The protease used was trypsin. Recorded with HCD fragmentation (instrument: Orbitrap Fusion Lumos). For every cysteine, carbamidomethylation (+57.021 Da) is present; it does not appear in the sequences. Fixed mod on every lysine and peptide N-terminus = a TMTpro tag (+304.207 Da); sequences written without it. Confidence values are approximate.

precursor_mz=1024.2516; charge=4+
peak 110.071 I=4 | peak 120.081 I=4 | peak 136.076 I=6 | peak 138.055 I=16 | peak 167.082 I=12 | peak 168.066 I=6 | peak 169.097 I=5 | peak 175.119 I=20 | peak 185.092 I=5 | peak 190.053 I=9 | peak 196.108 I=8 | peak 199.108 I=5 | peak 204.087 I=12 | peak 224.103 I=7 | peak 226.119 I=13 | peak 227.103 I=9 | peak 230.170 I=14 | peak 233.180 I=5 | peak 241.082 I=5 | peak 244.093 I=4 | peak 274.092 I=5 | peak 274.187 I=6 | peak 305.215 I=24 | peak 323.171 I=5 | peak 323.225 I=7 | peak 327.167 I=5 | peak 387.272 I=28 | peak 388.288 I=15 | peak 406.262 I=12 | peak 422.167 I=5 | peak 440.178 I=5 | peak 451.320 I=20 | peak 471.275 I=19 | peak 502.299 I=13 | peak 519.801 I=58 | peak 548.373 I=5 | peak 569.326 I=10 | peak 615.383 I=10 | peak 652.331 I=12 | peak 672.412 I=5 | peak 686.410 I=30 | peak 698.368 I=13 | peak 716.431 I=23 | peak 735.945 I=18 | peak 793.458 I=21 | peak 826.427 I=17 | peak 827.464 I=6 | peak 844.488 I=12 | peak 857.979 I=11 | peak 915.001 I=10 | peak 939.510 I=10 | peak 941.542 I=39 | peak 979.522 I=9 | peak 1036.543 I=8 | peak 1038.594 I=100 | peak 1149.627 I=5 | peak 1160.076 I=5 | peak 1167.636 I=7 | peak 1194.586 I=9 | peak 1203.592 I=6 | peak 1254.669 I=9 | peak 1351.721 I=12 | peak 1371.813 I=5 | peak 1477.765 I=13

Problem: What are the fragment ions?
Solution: y1+ at 175.119 | y2+ at 274.187 | y3+ at 387.272 | y4+ at 502.299 | y5+ at 615.383 | y6+ at 716.431 | y7+ at 844.488 | y8+ at 941.542 | y8++ at 471.275 | y9+ at 1038.594 | y9++ at 519.801 | y10+ at 1167.636 | y11+ at 1254.669 | y12+ at 1351.721 | b1+ at 406.262 | b2+ at 569.326 | b3+ at 698.368 | b4+ at 826.427 | b5+ at 939.510 | b6+ at 1371.813 | b6++ at 686.410 | b7++ at 735.945 | b8++ at 793.458 | b9++ at 857.979 | b10++ at 915.001 | b11++ at 979.522 | b12++ at 1036.543 | b14++ at 1160.076 | b15++ at 1203.592 | y7-NH3+ at 827.464 | y10-H2O+ at 1149.627 | y14-H3PO4+ at 1477.765 | b15-H2O++ at 1194.586 | internal-PS-H2O at 167.082 | internal-PS at 185.092 | internal-EP-CO at 199.108 | internal-PQ at 226.119 | internal-EP at 227.103 | internal-EN at 244.093 | internal-PPQ at 323.171 | internal-PQT at 327.167 | internal-PPQTLD at 652.331 | imm Y at 136.076 | tag ion at 305.215

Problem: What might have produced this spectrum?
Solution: TYEQIKVDENENCSSLGS[+79.9663]PSEPPQTLDLVR
Match probability: 0.95

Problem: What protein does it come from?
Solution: Regulation of nuclear pre-mRNA domain-containing protein 1A (RPRD1A, Q96P16), residues 139 to 168.

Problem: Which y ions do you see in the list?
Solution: y1, y2, y3, y4, y5, y6, y7, y8, y9, y10, y11 and y12.

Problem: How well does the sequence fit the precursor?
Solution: The theoretical value, m/z 1024.2535, yields a relative error of -1.8 ppm.